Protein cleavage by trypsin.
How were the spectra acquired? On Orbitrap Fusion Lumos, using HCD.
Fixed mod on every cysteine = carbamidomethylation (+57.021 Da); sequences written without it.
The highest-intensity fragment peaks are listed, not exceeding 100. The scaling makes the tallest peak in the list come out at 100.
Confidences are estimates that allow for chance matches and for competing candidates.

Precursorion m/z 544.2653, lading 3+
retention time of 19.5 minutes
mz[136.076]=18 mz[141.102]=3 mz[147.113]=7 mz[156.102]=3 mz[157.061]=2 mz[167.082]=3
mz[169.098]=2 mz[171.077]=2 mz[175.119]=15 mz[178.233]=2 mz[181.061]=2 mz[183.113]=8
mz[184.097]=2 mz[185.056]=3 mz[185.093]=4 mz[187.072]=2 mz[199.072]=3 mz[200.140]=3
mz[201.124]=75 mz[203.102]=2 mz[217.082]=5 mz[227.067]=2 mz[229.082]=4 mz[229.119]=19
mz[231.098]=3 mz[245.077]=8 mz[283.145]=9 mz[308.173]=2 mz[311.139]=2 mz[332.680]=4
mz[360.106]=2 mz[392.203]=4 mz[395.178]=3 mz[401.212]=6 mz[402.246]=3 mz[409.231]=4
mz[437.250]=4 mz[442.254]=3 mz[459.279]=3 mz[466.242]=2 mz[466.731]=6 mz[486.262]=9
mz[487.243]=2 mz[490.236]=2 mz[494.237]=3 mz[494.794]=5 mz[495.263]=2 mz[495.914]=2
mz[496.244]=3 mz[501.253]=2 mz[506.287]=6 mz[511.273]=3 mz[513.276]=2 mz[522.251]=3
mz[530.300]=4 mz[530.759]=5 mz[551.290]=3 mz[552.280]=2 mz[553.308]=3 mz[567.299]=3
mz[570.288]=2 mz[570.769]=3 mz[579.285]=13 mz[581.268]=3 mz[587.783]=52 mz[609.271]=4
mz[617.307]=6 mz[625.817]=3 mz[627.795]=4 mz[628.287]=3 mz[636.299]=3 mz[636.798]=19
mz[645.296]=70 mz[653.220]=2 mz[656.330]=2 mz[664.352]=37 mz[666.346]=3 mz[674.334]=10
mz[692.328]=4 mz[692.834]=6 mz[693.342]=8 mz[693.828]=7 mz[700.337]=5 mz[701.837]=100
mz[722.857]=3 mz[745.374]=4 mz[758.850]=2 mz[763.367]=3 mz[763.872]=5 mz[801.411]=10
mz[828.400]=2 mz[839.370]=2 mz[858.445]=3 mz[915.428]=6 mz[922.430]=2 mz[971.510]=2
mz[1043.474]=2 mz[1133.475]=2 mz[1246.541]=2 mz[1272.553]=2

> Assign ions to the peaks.
175.119	y1
459.279	y3
466.731	y7²⁺
530.759	y8²⁺
587.783	y9²⁺
645.296	y10²⁺
701.837	y11²⁺
229.119	b2
1043.474	b9
442.254	y3-NH3
700.337	y5-NH3
828.400	y6-NH3
915.428	y7-NH3
522.251	y8-NH3²⁺
1272.553	y10-NH3
692.834	y11-H2O²⁺
201.124	a2

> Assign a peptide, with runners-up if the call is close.
DLLDNQSQEEQRR
Posterior probability: 0.99

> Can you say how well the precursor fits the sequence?
A theoretical m/z of 544.2642 puts the error at +2.1 ppm.

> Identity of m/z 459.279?
The ion at m/z 459.279 is y3, corresponding to the last 3 residues (QRR), charge 1+.